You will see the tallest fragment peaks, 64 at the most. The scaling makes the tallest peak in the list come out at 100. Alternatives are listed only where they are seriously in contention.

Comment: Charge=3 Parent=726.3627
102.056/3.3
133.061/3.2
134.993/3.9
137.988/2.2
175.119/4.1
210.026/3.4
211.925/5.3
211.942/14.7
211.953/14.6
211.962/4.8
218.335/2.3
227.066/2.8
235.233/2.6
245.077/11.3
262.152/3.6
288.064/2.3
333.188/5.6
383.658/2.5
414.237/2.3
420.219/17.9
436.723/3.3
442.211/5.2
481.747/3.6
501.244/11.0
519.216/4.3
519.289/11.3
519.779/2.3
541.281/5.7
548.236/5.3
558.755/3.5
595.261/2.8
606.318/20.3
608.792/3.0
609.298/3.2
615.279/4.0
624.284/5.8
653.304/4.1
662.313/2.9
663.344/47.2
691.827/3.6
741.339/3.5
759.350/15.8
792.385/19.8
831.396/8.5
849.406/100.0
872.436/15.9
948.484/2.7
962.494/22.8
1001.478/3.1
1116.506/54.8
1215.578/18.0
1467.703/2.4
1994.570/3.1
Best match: VPC(cam)LASMIEDVLGEGSVSASR (98%)
PTMs: carbamidomethylation on C3
Molecular formula: C90H153N25O33S2
Intensity explained: 75%
Cleavages seen: 15 of 20
Protein match: Eukaryotic translation initiation factor 4E transporter (EIF4ENIF1, Q9NRA8)
Location: 316-336
Species: Homo sapiens
Precursor neutral mass: 2176.066 Da
Stretches of unproven order: V1-A5, S6-M7
Fragment matches:
- imm(E), 102.056
- y1, 175.119
- internal ED-H2O, 227.066
- internal ED, 245.077
- y2, 262.152
- y3, 333.188
- y4, 420.219
- internal PC(cam)LA, 442.211
- y10^2+, 481.747
- y5, 519.289
- b5, 541.281
- y6, 606.318
- y7, 663.344
- b7-H2O, 741.339
- b7, 759.350
- y8, 792.385
- y9-H2O, 831.396
- y9, 849.406
- b8, 872.436
- y10, 962.494
- b9, 1001.478
- b10, 1116.506
- b11, 1215.578

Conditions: The material is from Homo sapiens. Conditions of this sample: strain: U2OS; material: cells; method: Q Exactive HF; fraction: F5. Digestion: trypsin. Fragmentation was done with HCD.